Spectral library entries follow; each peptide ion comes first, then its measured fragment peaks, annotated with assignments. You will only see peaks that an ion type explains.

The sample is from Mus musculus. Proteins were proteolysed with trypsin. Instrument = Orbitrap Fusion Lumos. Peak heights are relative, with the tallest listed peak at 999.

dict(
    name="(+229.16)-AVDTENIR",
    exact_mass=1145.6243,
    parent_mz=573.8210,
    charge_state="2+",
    x=[632.3365, 175.1191, 515.3030, 230.1704, 859.4360, 745.3932, 301.2077, 616.3508, 288.2033, 402.2463, 400.2760, 273.2126, 158.0926, 846.4312, 717.3981, 385.2198, 831.4409, 271.1768, 200.1395, 747.3633, 598.3403, 345.1410, 841.4253, 564.8148, 231.0977, 372.2811, 531.2891, 228.1344, 226.0825, 730.3380, 460.1677, 727.3839, 842.4168, 244.0931, 588.3547, 514.2618, 157.1086],
    i=[999, 872, 861, 633, 557, 508, 343, 321, 293, 284, 216, 205, 204, 196, 187, 172, 152, 137, 129, 128, 104, 93, 77, 77, 67, 64, 59, 57, 42, 42, 39, 38, 35, 34, 33, 31, 29],
    ion=["y5", "y1", "b3", "whole tag", "b6", "b5", "b1", "b4", "y2", "y3", "b2", "a1", "y1-17", "y7", "a5", "y3-17", "a6", "y2-17", "internal NI-28", "y6", "b4-18", "internal TEN", "b6-18", "prec-18(2+)", "internal TE", "a2", "y4", "internal NI", "internal EN-18", "y6-17", "internal DTEN", "b5-18", "b6-17", "internal EN", "a4", "y4-17", "y1-18"]
)
Confidence in the match: 99%

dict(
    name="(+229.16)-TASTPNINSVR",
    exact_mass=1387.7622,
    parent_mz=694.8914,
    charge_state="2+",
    x=[230.1707, 590.3361, 175.1193, 801.4324, 212.1033, 331.2188, 799.4442, 489.2881, 303.2238, 987.5240, 1058.5616, 402.2559, 562.3409, 325.1880, 572.3253, 158.0925, 458.2367, 773.4382, 361.2201, 914.5247, 782.4183, 439.2307, 374.2608, 159.1130, 526.2650, 475.2635, 685.3646, 187.1078, 588.3474, 1028.5593, 886.5264, 471.2780],
    i=[999, 548, 500, 480, 389, 270, 261, 252, 196, 171, 164, 158, 141, 139, 128, 116, 114, 91, 90, 83, 81, 78, 70, 68, 59, 56, 55, 51, 50, 49, 49, 49],
    ion=["whole tag", "b4", "y1", "b6", "internal PN", "b1", "y7", "b3", "a1", "y9", "y10", "b2", "a4", "internal PNI", "b4-18", "y1-17", "y4-17", "a6", "y3", "b7", "y7-17", "internal PNIN", "a2", "internal SV-28", "internal PNINS", "y4", "y6-17", "internal SV", "y5", "b8", "a7", "b3-18"]
)
Confidence in the match: 99%

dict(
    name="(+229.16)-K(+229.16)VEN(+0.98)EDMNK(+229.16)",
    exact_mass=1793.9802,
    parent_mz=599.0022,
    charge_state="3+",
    x=[230.1707, 587.8223, 465.7873, 376.2766, 621.3598, 490.3195, 1174.6348, 865.4296, 408.2740, 294.2185, 736.3871, 587.4293, 930.5661, 1042.5839, 980.4543, 530.3091, 1208.5654, 1109.4989, 343.7527, 592.9976],
    i=[999, 467, 422, 318, 248, 183, 143, 141, 111, 101, 85, 82, 79, 69, 67, 65, 63, 61, 58, 48],
    ion=["whole tag", "b6(2+)", "b4(2+)", "y1", "y3", "y2", "b6", "y5", "b3(2+)", "b1(2+)", "y4", "b1", "b4", "b5-17", "y6", "b5(2+)", "y8", "y7", "b2(2+)", "prec-18(3+)"]
)
Confidence in the match: 99%

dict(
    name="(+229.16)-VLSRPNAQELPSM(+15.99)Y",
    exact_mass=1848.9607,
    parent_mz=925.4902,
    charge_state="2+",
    x=[612.8502, 1196.6963, 1224.6925, 230.1708, 668.4312, 1309.7811, 329.2395, 265.1190, 669.3922, 548.3287, 301.2446, 185.0926, 442.3239, 449.2043, 329.1176, 157.0976, 235.0753, 1207.6656, 685.4576, 182.0817, 1078.6224, 950.5642, 513.2029, 879.5272, 529.3561, 1337.7734, 1095.6495, 352.1514, 1067.6539, 314.1178, 136.0761, 475.7859, 167.0820, 717.9190, 283.1409, 212.1036, 540.2426, 761.4351, 416.1497, 1457.7399, 411.1998, 939.5960, 752.4297, 967.5906, 332.1282],
    i=[999, 673, 612, 573, 436, 393, 364, 303, 298, 278, 275, 228, 209, 208, 166, 162, 153, 149, 137, 132, 129, 127, 122, 118, 116, 114, 105, 104, 102, 100, 99, 98, 97, 88, 85, 85, 81, 81, 81, 76, 74, 71, 65, 63, 61],
    ion=["b9(2+)", "a9", "b9", "whole tag", "b4-17", "a10", "b1", "y2-64", "b10(2+)", "b8(2+)", "a1", "internal PS", "b2", "y4-64", "y2", "internal PS-28", "internal SM(+15.99)", "b9-17", "b4", "y1", "b8-17", "b7-17", "y4", "b6-17", "b3", "b10", "b8", "y3-64", "a8", "internal PSM(+15.99)-18", "immonium Y", "b7-17(2+)", "internal PS-18", "b11(2+)", "internal PNA", "internal PN", "internal PNAQE", "b12(2+)", "y3", "y13-64", "internal PNAQ", "a7", "b12-18(2+)", "b7", "internal PSM(+15.99)"]
)
Confidence in the match: 99%